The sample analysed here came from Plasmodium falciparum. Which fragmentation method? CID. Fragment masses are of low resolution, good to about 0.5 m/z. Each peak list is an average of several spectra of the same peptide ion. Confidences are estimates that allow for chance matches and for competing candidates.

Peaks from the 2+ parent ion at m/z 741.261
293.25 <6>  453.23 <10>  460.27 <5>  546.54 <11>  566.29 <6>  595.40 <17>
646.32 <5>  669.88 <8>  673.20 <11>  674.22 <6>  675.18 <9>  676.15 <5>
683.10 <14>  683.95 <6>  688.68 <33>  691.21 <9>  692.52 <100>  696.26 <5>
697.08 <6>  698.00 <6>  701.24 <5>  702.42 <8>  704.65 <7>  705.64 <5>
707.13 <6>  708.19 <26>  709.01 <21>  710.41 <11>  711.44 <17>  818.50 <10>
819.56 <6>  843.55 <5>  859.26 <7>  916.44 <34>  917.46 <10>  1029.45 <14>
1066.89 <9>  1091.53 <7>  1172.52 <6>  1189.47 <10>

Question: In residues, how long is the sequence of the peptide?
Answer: 12 amino acid residues.

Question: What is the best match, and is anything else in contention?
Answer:
1. YEC[Carbamidomethyl]LGDADES[Phospho]DK, 0.99

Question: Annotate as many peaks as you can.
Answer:
673.20 → y5
859.26 → y7 +DA
916.44 → y8 +G
1029.45 → y9 +L
1189.47 → y10 +C[Carbamidomethyl]
293.25 → b2 +YE
453.23 → b3 +C[Carbamidomethyl]
566.29 → b4 +L
460.27 → y4-H3PO4
646.32 → y6-H3PO4
818.50 → y8-H3PO4
1091.53 → y10-H3PO4
1172.52 → y10-NH3
546.54 → y10-H3PO4++
710.41 → a6
595.40 → y10++ or a5
692.52 → p-H3PO4++
674.22 → y5 iso1
819.56 → y8-H3PO4 iso1
917.46 → y8 iso1

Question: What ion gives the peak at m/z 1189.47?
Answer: m/z 1189.47 is assigned as y10, that is, the last 10 residues (CLGDADESDK), charge 1+.